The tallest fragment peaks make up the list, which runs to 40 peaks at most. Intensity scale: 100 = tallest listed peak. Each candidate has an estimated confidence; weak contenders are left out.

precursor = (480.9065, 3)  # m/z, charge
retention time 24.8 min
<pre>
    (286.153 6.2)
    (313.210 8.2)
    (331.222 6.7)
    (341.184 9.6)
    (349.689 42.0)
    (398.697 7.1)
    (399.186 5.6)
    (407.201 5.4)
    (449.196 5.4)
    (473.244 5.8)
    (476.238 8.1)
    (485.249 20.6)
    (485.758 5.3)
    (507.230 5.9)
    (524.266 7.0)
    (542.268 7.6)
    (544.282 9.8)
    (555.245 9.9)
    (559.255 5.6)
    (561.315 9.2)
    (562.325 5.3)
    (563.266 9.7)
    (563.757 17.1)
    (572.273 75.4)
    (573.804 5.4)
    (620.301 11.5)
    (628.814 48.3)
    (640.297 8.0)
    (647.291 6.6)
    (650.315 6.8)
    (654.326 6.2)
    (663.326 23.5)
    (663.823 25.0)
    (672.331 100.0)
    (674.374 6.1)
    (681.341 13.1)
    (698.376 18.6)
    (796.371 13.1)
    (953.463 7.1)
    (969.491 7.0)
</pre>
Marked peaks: internal ER at 286.153, y2-H2O at 313.210, y2 at 331.222, y5++ at 349.689, y6++ at 407.201, y8-H2O++ at 476.238, y8++ at 485.249, y4-NH3 at 544.282, y4 at 561.315, y9-H2O++ at 563.266, y9-NH3++ at 563.757, y9++ at 572.273, y10-NH3++ at 620.301, y10++ at 628.814, y11-H2O++ at 663.326, y11-NH3++ at 663.823, y11++ at 672.331, y5-NH3 at 681.341, y5 at 698.376, y6-NH3 at 796.371, y8 at 969.491
Assignment: PSLC(pam)GVDHTERR - 99%
Molecular formula: C58H97N21O20S | Monoisotopic mass: 1439.6939 Da | Share of listed intensity explained: 79% | Bond coverage: 8 of 11 | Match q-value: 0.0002 | From protein: Protein kinase C gamma type (PRKCG, P05129) | Taxon: Homo sapiens | Neutral mass: 1439.698 Da | Peptide ends: one end was not made by the enzyme | Order taken from the database: G5-V6, T9-E10

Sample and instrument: Origin (species): Homo sapiens. Digestion was done with trypsin. Analysis was carried out on timsTOF Pro.